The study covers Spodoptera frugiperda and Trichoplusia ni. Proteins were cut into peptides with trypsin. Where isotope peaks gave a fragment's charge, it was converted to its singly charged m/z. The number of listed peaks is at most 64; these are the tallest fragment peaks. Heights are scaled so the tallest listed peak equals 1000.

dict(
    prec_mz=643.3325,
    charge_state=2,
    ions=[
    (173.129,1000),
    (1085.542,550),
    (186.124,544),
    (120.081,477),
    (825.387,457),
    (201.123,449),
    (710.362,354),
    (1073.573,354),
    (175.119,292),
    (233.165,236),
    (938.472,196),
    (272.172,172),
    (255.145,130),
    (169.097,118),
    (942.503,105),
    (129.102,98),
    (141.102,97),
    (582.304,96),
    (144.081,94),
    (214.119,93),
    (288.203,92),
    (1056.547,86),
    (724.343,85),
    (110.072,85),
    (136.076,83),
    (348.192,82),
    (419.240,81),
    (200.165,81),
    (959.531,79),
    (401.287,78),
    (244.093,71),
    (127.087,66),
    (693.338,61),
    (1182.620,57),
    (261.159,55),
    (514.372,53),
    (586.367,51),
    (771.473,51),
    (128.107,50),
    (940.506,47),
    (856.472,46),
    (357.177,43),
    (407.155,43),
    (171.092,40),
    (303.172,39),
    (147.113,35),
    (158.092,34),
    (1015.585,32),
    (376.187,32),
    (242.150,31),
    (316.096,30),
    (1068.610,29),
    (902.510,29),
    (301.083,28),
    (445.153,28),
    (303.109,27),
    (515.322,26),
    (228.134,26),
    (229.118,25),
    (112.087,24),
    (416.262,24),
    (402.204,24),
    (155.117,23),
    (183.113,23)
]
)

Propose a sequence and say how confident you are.
TVFIDQYFPR
Reliability: 99%

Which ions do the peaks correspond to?
  112.087 R-NH3 immonium
  120.081 F immonium
  136.076 Y immonium
  158.092 y1-NH3
  173.129 a2
  175.119 y1
  183.113 b2-H2O
  201.123 b2
  229.118 internal ID
  233.165 internal FI-CO
  244.093 internal DQ
  255.145 y2-NH3
  261.159 internal FI
  272.172 y2
  348.192 b3
  357.177 internal IDQ
  376.187 internal FID
  407.155 internal DQY
  419.240 y3
  582.304 y4
  693.338 y5-NH3
  710.362 y5
  825.387 y6
  938.472 y7
  1085.542 y8